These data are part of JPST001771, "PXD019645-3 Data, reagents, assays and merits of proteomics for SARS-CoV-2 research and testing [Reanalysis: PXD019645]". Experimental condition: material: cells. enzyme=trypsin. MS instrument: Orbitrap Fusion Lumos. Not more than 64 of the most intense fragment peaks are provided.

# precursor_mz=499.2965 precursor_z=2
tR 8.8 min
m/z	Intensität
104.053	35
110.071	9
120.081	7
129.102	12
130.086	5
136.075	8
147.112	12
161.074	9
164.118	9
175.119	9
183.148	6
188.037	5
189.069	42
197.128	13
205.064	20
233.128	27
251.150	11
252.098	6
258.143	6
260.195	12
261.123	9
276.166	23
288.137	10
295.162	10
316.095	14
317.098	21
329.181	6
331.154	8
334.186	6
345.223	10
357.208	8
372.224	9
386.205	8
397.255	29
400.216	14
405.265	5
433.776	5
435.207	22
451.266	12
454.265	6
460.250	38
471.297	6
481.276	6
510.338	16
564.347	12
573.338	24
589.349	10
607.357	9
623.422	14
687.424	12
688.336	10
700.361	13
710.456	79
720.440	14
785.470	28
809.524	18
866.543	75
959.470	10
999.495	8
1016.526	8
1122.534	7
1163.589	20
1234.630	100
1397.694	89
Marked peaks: M immonium = 104.053, H immonium = 110.071, y1-H2O = 129.102, y1-NH3 = 130.086, y1 = 147.112, a2 = 161.074, b2 = 189.069, y2 = 260.195, b3 = 288.137, y3 = 397.255, y7²⁺ = 405.265, y8²⁺ = 433.776, internal SLIH = 451.266, y4 = 510.338, y5 = 623.422, y6 = 710.456, y7 = 809.524, y8 = 866.543
Ranking:
1. MGVSLIHLK (99%)
Modified residues: none
Chemical formula: C45H80N12O11S
Precursor error: -0.6 ppm
Intensity explained: 36%
Bonds covered: 8 of 8
Observed mass: 996.578 Da
Order not fixed by the main ion series: none